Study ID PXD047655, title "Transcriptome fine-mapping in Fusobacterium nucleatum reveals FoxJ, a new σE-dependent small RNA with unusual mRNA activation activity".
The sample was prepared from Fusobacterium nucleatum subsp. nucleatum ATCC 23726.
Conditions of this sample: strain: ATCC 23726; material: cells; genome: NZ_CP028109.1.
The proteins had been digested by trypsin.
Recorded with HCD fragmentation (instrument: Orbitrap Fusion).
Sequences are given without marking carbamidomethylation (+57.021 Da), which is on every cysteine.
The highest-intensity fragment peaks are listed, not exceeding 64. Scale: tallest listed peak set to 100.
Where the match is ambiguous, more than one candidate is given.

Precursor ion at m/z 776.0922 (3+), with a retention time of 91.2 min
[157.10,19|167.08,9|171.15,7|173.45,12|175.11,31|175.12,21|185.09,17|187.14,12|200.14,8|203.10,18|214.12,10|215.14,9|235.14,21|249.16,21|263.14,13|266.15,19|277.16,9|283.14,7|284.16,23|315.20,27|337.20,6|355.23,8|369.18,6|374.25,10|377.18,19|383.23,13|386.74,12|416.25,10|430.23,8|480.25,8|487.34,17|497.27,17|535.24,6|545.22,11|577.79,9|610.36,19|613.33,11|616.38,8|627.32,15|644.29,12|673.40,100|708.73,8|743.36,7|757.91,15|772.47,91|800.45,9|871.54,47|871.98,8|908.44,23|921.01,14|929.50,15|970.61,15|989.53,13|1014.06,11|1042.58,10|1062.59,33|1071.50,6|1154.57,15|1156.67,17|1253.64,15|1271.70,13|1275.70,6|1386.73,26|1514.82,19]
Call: TTPSVVNIKDN(+0.98)GEVVVGEIAKR
Reliability: very high, 99%
Share of listed intensity explained: 64%
Bonds covered: 15 of 21
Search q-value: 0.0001
Protein's organism: Fusobacterium nucleatum
Neutral mass: 2325.255 Da
Order taken from the database: S4-V5, V6-I8, G12-E13, A20-K21
Matched peaks: internal-VG at 157.10 | a2 at 175.11 | y1 at 175.12 | b2-H2O at 185.09 | internal-AK at 200.14 | b2 at 203.10 | internal-VN at 214.12 | internal-PSV-H2O at 266.15 | internal-PSV at 284.16 | y6 2+ at 337.20 | internal-VVVG at 355.23 | b4-H2O at 369.18 | y3 at 374.25 | internal-PSVV at 383.23 | y7 2+ at 386.74 | y4 at 487.34 | internal-PSVVN at 497.27 | internal-PSVVNI at 610.36 | y5 at 616.38 | y6 at 673.40 | y20 3+ at 708.73 | y14 2+ at 757.91 | y7 at 772.47 | y8 at 871.54 | y17 2+ at 921.01 | y9 at 970.61 | y19 2+ at 1014.06 | y20 2+ at 1062.59 | y11 at 1156.67 | y12 at 1271.70 | y13 at 1386.73 | y14 at 1514.82